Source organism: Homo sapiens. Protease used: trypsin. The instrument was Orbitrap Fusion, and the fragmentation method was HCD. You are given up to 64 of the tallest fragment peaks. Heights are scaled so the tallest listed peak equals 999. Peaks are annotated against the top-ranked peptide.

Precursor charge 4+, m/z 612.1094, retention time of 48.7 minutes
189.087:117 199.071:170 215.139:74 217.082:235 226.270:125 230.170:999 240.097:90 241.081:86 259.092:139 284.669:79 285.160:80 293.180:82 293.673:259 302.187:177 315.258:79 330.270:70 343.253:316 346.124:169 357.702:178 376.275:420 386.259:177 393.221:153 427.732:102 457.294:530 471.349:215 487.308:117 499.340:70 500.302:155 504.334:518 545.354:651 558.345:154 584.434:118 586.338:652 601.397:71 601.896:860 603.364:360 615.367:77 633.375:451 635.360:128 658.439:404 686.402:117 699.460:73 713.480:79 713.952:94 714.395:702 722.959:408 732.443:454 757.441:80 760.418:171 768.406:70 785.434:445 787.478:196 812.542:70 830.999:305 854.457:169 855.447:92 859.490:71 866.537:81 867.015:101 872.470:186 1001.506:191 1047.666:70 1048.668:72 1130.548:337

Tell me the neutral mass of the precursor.
2444.408 Da, found by subtracting 1.00728 from the m/z and multiplying the difference by 4.

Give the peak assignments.
376.28	y1+ +K[+229.1629]
504.33	y2+ +Q
633.38	y3+ +E
732.44	y4+ +V
545.35	y5++ +K[+229.1629]
601.90	y6++ +L
658.44	y7++ +I
722.96	y8++ +E
787.48	y9++ +E
831.00	y10++ +S
343.25	b1+ +[+229.1629]-L
457.29	b2+ +N
586.34	b3+ +E
714.40	b4+ +Q
785.43	b5+ +A
872.47	b6+ +S
1001.51	b7+ +E
1130.55	b8+ +E
487.31	y2-NH3+
615.37	y3-H2O+
713.95	y8-H2O++
768.41	b5-NH3+
854.46	b6-H2O+
315.26	a1+
558.35	a3+
686.40	a4+
757.44	a5+
189.09	int. SE-CO
199.07	int. SE-H2O
217.08	int. SE
241.08	int. EE-H2O
259.09	int. EE
346.12	int. SEE
471.35	int. LK[+229.1629]
584.43	int. ILK[+229.1629]
699.46	int. LK[+229.1629]VE
230.17	whole tag

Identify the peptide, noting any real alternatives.
[+229.1629]-LNEQASEEILK[+229.1629]VEQK[+229.1629]
Chance of being right: 0.99